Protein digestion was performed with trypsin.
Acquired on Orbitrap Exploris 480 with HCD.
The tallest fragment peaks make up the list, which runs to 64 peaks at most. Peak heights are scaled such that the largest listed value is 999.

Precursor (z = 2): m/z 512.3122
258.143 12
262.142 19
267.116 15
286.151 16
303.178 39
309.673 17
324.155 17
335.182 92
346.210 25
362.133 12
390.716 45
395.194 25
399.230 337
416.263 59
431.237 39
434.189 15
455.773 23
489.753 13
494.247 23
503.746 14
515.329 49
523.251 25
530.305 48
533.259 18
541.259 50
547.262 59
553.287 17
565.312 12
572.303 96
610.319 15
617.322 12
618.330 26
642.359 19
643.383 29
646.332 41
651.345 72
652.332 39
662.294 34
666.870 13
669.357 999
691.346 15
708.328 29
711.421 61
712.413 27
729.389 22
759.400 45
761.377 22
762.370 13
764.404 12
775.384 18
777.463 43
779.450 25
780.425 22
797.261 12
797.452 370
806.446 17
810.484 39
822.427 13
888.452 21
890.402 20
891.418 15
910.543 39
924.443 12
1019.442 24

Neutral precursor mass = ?
The neutral mass is 1022.610 Da, from (m/z − 1.00728) × 2.

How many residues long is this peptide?
Residues: 9.

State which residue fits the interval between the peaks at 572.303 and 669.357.
The distance between the peaks is 97.054, which fits the residue mass of proline (P), 97.053.

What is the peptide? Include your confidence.
IIKPPEAQK
Posterior probability: 0.99
Alternatives: n/a

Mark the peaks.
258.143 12 y2-NH3
262.142 19 none
267.116 15 none
286.151 16 none
303.178 39 none
309.673 17 none
324.155 17 int(PPE)
335.182 92 y6++
346.210 25 y3
362.133 12 none
390.716 45 y7-NH3++
395.194 25 int(PPEA)
399.230 337 y7++
416.263 59 none
431.237 39 none
434.189 15 none
455.773 23 y8++
489.753 13 none
494.247 23 none
503.746 14 none
515.329 49 none
523.251 25 int(PPEAQ)
530.305 48 none
533.259 18 none
541.259 50 none
547.262 59 none
553.287 17 none
565.312 12 none
572.303 96 y5
610.319 15 none
617.322 12 none
618.330 26 none
642.359 19 none
643.383 29 none
646.332 41 none
651.345 72 y6-H2O
652.332 39 y6-NH3
662.294 34 none
666.870 13 none
669.357 999 y6
691.346 15 none
708.328 29 none
711.421 61 none
712.413 27 none
729.389 22 none
759.400 45 none
761.377 22 none
762.370 13 none
764.404 12 none
775.384 18 none
777.463 43 none
779.450 25 none
780.425 22 y7-NH3
797.261 12 none
797.452 370 y7
806.446 17 none
810.484 39 none
822.427 13 none
888.452 21 none
890.402 20 none
891.418 15 none
910.543 39 y8
924.443 12 none
1019.442 24 none

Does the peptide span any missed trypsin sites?
Zero missed sites.